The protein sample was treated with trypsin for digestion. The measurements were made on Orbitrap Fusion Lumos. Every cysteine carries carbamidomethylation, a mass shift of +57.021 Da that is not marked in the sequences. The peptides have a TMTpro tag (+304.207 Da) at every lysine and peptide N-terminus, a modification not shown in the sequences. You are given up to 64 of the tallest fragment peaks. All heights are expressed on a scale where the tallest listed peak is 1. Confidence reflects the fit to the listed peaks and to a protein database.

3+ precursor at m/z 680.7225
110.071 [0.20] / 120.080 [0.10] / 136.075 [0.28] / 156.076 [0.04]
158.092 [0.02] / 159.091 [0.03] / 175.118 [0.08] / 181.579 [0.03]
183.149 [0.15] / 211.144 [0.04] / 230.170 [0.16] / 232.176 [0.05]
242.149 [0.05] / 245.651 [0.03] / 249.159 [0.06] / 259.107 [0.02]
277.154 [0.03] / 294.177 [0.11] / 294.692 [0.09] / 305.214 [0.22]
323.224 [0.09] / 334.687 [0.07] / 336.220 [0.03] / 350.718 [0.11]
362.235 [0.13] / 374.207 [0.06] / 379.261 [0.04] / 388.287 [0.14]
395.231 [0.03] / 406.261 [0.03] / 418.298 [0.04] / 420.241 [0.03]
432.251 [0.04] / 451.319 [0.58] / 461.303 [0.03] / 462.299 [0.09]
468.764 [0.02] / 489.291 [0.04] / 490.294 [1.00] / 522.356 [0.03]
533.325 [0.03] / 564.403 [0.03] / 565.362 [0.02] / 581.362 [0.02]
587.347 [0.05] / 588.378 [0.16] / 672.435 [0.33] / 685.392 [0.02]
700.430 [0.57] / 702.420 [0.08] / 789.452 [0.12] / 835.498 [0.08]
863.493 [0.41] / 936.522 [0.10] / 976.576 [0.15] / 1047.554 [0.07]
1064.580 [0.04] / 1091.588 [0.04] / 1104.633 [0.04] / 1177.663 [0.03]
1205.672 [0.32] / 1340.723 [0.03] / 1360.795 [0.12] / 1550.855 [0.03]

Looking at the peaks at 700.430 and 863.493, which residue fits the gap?
Measured gap 163.063 versus residue mass 163.063: a match to tyrosine (Y).

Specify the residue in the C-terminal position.
K, lysine.

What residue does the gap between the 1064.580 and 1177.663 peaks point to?
The two peaks differ by 113.083; this matches leucine or isoleucine (L/I), residue mass 113.084.

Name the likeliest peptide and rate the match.
GQPIYIQFSNHK, 0.99

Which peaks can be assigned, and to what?
Imm-H at 110.071; Imm-F at 120.080; Imm-Y at 136.075; internal-PI-CO at 183.149; internal-PI at 211.144; internal-IQ at 242.149; internal-IY-CO at 249.159; internal-IY at 277.154; y2^2 at 294.692; cleaved tag at 305.214; b1 at 362.235; internal-PIY at 374.207; y4^2 at 395.231; y1 at 451.319; a2 at 462.299; y5^2 at 468.764; b2 at 490.294; b3 at 587.347; y2 at 588.378; a4 at 672.435; y3-NH3 at 685.392; b4 at 700.430; y3 at 702.420; y4 at 789.452; a5 at 835.498; b5 at 863.493; y5 at 936.522; b6 at 976.576; y6-NH3 at 1047.554; y6 at 1064.580; b7 at 1104.633; y7 at 1177.663; y8 at 1340.723; y10 at 1550.855

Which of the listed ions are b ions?
b1, b2, b3, b4, b5, b6 and b7.

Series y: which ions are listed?
y1, y2, y3, y4, y5, y6, y7, y8 and y10.

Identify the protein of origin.
Polypyrimidine tract-binding protein 1 (Ptbp1, P17225), residues 122 to 133.